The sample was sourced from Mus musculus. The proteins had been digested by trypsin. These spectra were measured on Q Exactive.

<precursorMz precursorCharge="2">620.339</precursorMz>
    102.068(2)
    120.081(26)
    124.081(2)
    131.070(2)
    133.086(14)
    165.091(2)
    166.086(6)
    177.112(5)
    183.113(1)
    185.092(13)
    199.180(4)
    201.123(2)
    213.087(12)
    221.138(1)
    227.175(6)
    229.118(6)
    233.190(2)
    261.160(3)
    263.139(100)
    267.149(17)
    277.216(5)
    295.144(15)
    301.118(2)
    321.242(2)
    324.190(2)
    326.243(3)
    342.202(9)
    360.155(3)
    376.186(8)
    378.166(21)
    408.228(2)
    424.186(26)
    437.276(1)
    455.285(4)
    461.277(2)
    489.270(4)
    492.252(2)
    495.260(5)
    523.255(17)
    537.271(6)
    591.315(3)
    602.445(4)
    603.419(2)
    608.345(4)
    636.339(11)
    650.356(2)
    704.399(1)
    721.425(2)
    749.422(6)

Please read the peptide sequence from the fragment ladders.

Precursor m/z 620.339, charge 2+, neutral mass 1238.663 Da.

Here is the y series, read from the C-terminus and starting from water plus a proton (19.018):
y1 166.086: +147.068 = F
y2 263.139: +97.053 = P
y3 378.166: +115.027 = D
Step from the final y ion to the whole peptide (MH+): 861.50 = an open gap

b ions: N-terminus first, starting mass one proton (1.007):
b2 295.144: +294.137 = maybe F + F
b3 424.186: +129.042 = E
b4 523.255: +99.069 = V
b5 636.339: +113.084 = L/I
b6 749.422: +113.083 = L/I

b 749.422 plus y 378.166 differs from the neutral mass plus two protons by 113.09 = L/I

From these steps alone: [gap 294.137]EVLLLDPF. L stands for leucine or isoleucine, which have the same mass.

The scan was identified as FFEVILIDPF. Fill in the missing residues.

294.137: FF, 294.137 by calculation
Peptide mass: 1238.659 Da (calculated).

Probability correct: 99%
Labelled peaks: 120.08 = imm. F, 166.09 = y1, 185.09 = int. DP-CO, 199.18 = int. IL-CO, 201.12 = int. EV-CO, 213.09 = int. DP, 227.18 = int. IL, 229.12 = int. EV, 263.14 = y2, 267.15 = a2, 295.14 = b2, 324.19 = int. EVI-H2O, 326.24 = int. VIL, 342.20 = int. EVI, 360.16 = y3-H2O, 376.19 = int. FEV, 378.17 = y3, 424.19 = b3, 455.29 = int. EVIL, 489.27 = int. FEVI, 495.26 = a4, 523.26 = b4, 608.35 = a5, 636.34 = b5, 721.43 = a6, 749.42 = b6